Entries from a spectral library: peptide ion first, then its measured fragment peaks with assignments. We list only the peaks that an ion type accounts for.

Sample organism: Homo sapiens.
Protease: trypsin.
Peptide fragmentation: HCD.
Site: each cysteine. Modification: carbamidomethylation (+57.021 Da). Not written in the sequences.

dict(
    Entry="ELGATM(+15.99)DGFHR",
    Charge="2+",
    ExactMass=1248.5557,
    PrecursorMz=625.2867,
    ions=[(516.27,100.0,"y4+"),(175.12,85.5,"y1+"),(215.14,76.4,"a2+"),(1007.44,59.5,"y9+"),(225.12,55.4,"b2-H2O+"),(879.38,51.4,"y7+"),(454.23,45.9,"b5-H2O+"),(631.30,40.5,"y5+"),(778.33,39.5,"y6+"),(312.18,38.9,"y2+"),(616.28,37.2,"parent-H2O++"),(343.20,14.4,"internal LGAT"),(243.13,8.5,"b2+")]
)
Conf.: secure, 99%

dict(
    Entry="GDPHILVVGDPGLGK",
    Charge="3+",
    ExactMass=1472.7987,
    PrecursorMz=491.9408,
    ions=[(471.29,100.0,"y5+"),(732.41,40.6,"b7+"),(643.34,37.9,"y7+"),(633.34,24.8,"b6+"),(742.41,18.3,"y8+"),(235.12,18.3,"internal PH"),(560.35,17.0,"internal PHILV"),(171.15,13.6,"internal VV-CO"),(520.25,13.1,"b5+"),(461.29,11.5,"internal PHIL"),(236.15,10.6,"y5++"),(348.20,9.5,"internal PHI"),(204.14,9.4,"y2+"),(374.24,8.7,"y4+"),(173.06,7.7,"b2+"),(155.08,7.0,"internal PG"),(407.17,6.1,"b4+"),(129.10,5.5,"y1-H2O+"),(704.41,5.3,"a7+"),(272.12,5.3,"internal VGD"),(317.22,4.5,"y3+"),(371.71,4.4,"y8++"),(831.47,4.2,"b8+"),(199.14,4.2,"internal VV"),(366.71,4.0,"b7++"),(626.84,4.0,"b13-H2O++"),(586.32,3.7,"y6+"),(145.06,3.7,"a2+"),(268.16,3.5,"internal PGL"),(157.10,2.3,"internal VG"),(110.07,2.3,"imm(H)"),(325.19,2.1,"internal PGLG"),(605.34,2.0,"a6+"),(651.38,2.0,"y13++"),(1067.65,1.6,"y11+"),(147.11,1.6,"y1+"),(463.30,1.5,"internal HILV"),(841.48,1.5,"y9+")]
)
Conf.: secure, 99%

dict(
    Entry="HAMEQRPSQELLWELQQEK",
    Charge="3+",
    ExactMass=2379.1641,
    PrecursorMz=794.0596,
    ions=[(209.10,100.0,"b2+"),(1122.56,93.1,"y18++ iso1"),(110.07,84.3,"imm(H)"),(710.85,60.9,"b12++"),(1122.05,56.6,"y18++"),(868.42,53.7,"b14++"),(1086.54,47.9,"y17++"),(654.31,44.2,"b11++"),(181.11,43.7,"a2+"),(597.77,39.2,"b10++"),(774.40,37.6,"y6+"),(960.48,27.2,"y7+"),(645.36,26.6,"y5+"),(788.06,24.8,"parent-H2O+++"),(322.13,24.6,"b3-H2O+"),(147.11,14.5,"y1+"),(1073.57,14.4,"y8+"),(404.21,13.7,"y3+"),(258.14,13.5,"y2-H2O+"),(129.10,12.8,"y1-H2O+"),(515.25,11.6,"y4-NH3+"),(130.09,9.6,"y1-NH3+"),(1186.64,9.5,"y9+"),(924.95,9.0,"b15++"),(1053.00,8.5,"b17++"),(276.15,8.4,"y2+"),(469.19,8.2,"b4+"),(386.20,8.0,"y3-H2O+"),(387.19,7.9,"y3-NH3+"),(240.10,6.6,"internal EQ-H2O"),(258.11,6.4,"internal EQ")]
)
Conf.: secure, 99%

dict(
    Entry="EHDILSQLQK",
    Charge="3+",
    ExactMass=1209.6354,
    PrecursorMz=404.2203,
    ions=[(382.14,100.0,"b3+"),(495.22,87.1,"b4+"),(364.13,58.6,"b3-H2O+"),(603.35,57.4,"y5+"),(147.11,38.9,"y1+"),(258.14,38.6,"y2-NH3+"),(477.21,35.6,"b4-H2O+"),(129.10,33.8,"y1-H2O+"),(267.11,27.6,"b2+"),(499.29,26.9,"y4-NH3+"),(130.09,23.2,"y1-NH3+"),(467.23,20.4,"a4+"),(249.10,19.9,"b2-H2O+"),(586.32,19.0,"y5-NH3+"),(275.17,17.9,"y2+"),(257.16,17.2,"y2-H2O+"),(608.30,15.7,"b5+"),(339.16,15.0,"b6-H2O++"),(329.18,14.4,"internal LSQ"),(110.07,11.5,"imm(H)"),(101.07,11.4,"imm(Q)"),(516.31,6.3,"y4+"),(677.32,5.3,"b6-H2O+"),(366.18,5.1,"internal HDI"),(102.06,5.0,"a1+"),(293.66,4.4,"y5-NH3++")]
)
Conf.: secure, 99%